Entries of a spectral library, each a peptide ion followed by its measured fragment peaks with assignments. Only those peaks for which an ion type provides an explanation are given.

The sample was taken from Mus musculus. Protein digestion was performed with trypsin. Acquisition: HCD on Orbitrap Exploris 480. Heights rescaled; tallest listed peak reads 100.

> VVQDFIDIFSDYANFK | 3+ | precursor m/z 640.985
120.081 100 "F immonium" | 129.102 17 "y1-H2O" | 130.086 6 "y1-NH3" | 136.076 23 "Y immonium" | 147.112 12 "y1" | 171.149 6 "a2" |
199.145 3 "b2" | 201.123 12 "int ID-CO" | 228.134 4 "int VQ" | 229.118 5 "int ID" | 233.164 5 "int FI-CO" | 235.107 7 "int FS" |
244.092 5 "int QD" | 261.160 3 "int FI" | 376.186 4 "int DFI" | 391.159 4 "int QDF" | 408.224 8 "y3" | 479.263 7 "y4" |
490.226 4 "int VQDF" | 491.215 3 "int DFID" | 589.297 7 "b5" | 757.353 5 "y6" | 817.399 4 "b7" | 844.379 12 "y7" |
991.453 7 "y8"
Confidence: almost certain, 99%

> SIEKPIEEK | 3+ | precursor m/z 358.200
129.102 100 "y1-H2O" | 130.086 20 "y1-NH3" | 147.113 34 "y1" | 173.128 70 "a2" | 183.113 3 "b2-H2O" | 201.123 7 "b2" |
258.145 10 "y2-H2O" | 276.158 7 "y2" | 308.171 5 "y5^2+" | 340.187 10 "int PIE" | 387.187 14 "y3-H2O" | 405.197 8 "y3" |
469.227 6 "int PIEE" | 518.279 7 "y4" | 597.324 3 "y5-H2O" | 615.335 40 "y5"
Confidence: almost certain, 99%

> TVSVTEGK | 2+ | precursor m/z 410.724
129.102 25 "y1-H2O" | 130.086 11 "y1-NH3" | 147.113 21 "y1" | 159.076 17 "int EG-CO" | 173.128 100 "a2" | 186.123 4 "y2-H2O" |
187.071 5 "int EG" | 187.107 7 "y2-NH3" | 201.123 14 "b2" | 204.134 24 "y2" | 231.096 4 "int TE" | 258.144 3 "y5-H2O^2+" |
270.145 5 "b3-H2O" | 288.155 5 "b3" | 315.167 7 "y3-H2O" | 333.179 10 "y3" | 360.199 9 "y7^2+" | 434.224 21 "y4" |
533.295 5 "y5" | 620.324 47 "y6"
Confidence: almost certain, 99%